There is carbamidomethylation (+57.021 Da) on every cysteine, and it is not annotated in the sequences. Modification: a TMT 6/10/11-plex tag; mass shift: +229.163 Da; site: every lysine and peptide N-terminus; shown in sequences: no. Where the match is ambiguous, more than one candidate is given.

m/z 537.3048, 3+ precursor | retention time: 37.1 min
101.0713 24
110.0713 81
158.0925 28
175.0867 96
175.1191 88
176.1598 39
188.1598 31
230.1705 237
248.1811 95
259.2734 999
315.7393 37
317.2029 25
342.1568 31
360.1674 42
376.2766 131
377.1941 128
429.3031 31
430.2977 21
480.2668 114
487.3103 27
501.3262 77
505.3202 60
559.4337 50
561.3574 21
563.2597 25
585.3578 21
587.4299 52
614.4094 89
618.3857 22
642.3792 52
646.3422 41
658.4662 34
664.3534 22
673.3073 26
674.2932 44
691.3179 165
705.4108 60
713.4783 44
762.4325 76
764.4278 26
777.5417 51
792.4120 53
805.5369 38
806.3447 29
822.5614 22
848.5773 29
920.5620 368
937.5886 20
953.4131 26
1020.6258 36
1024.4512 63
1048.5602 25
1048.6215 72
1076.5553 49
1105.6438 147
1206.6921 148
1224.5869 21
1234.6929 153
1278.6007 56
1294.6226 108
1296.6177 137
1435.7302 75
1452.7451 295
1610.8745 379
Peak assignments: 376.2766 [y1 +K] | 561.3574 [y3 +GQ] | 705.4108 [y5 +SG] | 317.2029 [b1 +S] | 480.2668 [b2 +Y] | 664.3534 [b4 +PS] | 792.4120 [b5 +Q] | 487.3103 [y2-17] | 646.3422 [b4-18] | 101.0713 [Q immonium] | 230.1705 [cleaved tag]
Call: SYPSQLSGGQK (0.90)
Modified residues: only the fixed ones
Monoisotopic mass: 1608.8877 Da
Error: +3.0 ppm
Share of listed intensity explained: 13%
Bond coverage: 7 of 10
Protein's organism: Bacillus subtilis
Precursor neutral mass: 1608.893 Da

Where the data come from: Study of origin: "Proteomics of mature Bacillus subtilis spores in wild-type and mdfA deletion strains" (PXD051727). Material from Bacillus subtilis PY79 was analysed. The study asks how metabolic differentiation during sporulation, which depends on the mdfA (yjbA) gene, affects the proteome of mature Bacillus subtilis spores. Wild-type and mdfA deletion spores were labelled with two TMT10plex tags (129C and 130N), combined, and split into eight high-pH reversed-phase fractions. Sample details: strain: PY79; material: mature spores; extract: high pH reversed-phase peptide fraction; fraction: 5. Digestion protease: trypsin. Instrument: Orbitrap Fusion.